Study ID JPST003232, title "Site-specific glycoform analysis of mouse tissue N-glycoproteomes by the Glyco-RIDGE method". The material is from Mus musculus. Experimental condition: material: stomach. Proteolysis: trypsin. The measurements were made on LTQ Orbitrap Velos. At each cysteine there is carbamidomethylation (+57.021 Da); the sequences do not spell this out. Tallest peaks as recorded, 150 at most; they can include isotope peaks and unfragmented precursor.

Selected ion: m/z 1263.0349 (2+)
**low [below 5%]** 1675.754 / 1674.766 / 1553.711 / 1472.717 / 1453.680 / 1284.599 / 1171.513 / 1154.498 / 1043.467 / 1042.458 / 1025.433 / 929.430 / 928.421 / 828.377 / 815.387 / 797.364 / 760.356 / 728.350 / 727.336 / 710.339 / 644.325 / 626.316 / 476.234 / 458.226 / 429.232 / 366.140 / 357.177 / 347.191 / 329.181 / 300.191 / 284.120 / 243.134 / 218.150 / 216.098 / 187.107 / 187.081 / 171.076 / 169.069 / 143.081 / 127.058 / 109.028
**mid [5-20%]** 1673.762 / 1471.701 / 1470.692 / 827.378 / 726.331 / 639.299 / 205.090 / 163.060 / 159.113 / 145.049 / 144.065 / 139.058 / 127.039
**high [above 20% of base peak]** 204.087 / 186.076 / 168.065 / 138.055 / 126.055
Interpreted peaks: 218.15 y(2) | 347.19 y(3) | 476.23 y(4) | 639.30 y(5) | 726.33 y(6) | 827.38 y(7) | 928.42 y(8) | 1042.46 y(9) | 1171.51 y(10) | 1284.60 y(11) | 187.11 b(2) | 300.19 b(3) | 429.23 b(4) | 644.33 b(6) | 329.18 y(3)-H2O | 458.23 y(4)-H2O | 1025.43 y(9)-NH3 | 626.32 b(6)-H2O | 728.35 b(7)-NH3 | 159.11 a(2) | 138.06 HexNAc fragment oxonium | 144.07 HexNAc fragment oxonium | 168.07 HexNAc-2H2O oxonium | 186.08 HexNAc-H2O oxonium | 204.09 HexNAc oxonium | 366.14 HexHexNAc oxonium | 1470.69 Y0 | 1673.76 Y1 | 216.10 NT internal | 243.13 LE internal | 357.18 LEN internal | 139.06 HexNAc fragment oxonium isotope | 169.07 HexNAc-2H2O oxonium isotope | 187.08 HexNAc-H2O oxonium isotope | 205.09 HexNAc oxonium isotope | 727.34 y(6) isotope | 828.38 y(7) isotope | 929.43 y(8) isotope | 1043.47 y(9) isotope | 1471.70 Y0 isotope | 1674.77 Y1 isotope
Candidates:
#1 SVLEN(HexNAc2Hex4)TTSYEEAK: good, 90%
Calculated monoisotopic mass: 2524.0586 Da
Intensity explained: 83%
Cleavages seen: 10 of 12
Order not shown by the fragments: S1-V2, A12-K13